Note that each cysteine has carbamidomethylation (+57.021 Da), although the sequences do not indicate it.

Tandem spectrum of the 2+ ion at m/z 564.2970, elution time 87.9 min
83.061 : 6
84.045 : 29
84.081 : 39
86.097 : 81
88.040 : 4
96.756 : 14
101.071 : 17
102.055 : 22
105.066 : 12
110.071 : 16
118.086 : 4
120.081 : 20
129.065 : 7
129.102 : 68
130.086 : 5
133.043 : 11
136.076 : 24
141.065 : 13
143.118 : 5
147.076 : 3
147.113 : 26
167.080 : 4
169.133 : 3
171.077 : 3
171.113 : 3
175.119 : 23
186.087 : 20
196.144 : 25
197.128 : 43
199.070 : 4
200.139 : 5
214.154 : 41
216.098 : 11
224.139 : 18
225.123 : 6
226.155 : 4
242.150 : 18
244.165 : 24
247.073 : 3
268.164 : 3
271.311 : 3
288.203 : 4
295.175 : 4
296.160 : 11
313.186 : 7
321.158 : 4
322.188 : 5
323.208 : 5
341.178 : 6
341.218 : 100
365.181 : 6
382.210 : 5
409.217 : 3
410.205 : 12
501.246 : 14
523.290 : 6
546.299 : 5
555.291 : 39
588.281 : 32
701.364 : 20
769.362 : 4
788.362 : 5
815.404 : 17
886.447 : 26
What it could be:
- QLANLSCPPK 99%
Modified residues: only the fixed ones
Explained intensity: 69%
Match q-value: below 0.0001
Precursor neutral mass: 1126.579 Da
Residues whose order the peaks leave open: Q1-L2
Fragment ions: immonium Q-NH3 at 84.045 | immonium K-NH3 at 84.081 | immonium L/I at 86.097 | a(1) at 101.071 | y(1)-H2O at 129.102 | y(1)-NH3 at 130.086 | immonium C(cam) at 133.043 | y(1) at 147.113 | int. AN at 186.087 | a(2) at 214.154 | b(2)-H2O at 224.139 | b(2)-NH3 at 225.123 | y(2)-H2O at 226.155 | b(2) at 242.150 | y(2) at 244.165 | b(3)-H2O at 295.175 | b(3)-NH3 at 296.160 | b(3) at 313.186 | y(3)-H2O at 323.208 | y(3) at 341.218 | b(4)-H2O at 409.217 | b(4)-NH3 at 410.205 | y(4) at 501.246 | b(5)-NH3 at 523.290 | precursor-H2O 2+ at 555.291 | y(5) at 588.281 | y(6) at 701.364 | b(7)-H2O at 769.362 | y(7) at 815.404 | y(8) at 886.447

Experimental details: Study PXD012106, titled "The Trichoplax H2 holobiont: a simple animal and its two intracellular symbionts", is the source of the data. Material from Trichoplax sp. H2 was analysed. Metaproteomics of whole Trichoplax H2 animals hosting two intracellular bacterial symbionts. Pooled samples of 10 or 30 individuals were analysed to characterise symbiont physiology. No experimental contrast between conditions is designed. Conditions of this sample: material: whole animals. Peptides were produced with trypsin as the protease. Precursors were fragmented using HCD; instrument: Q Exactive.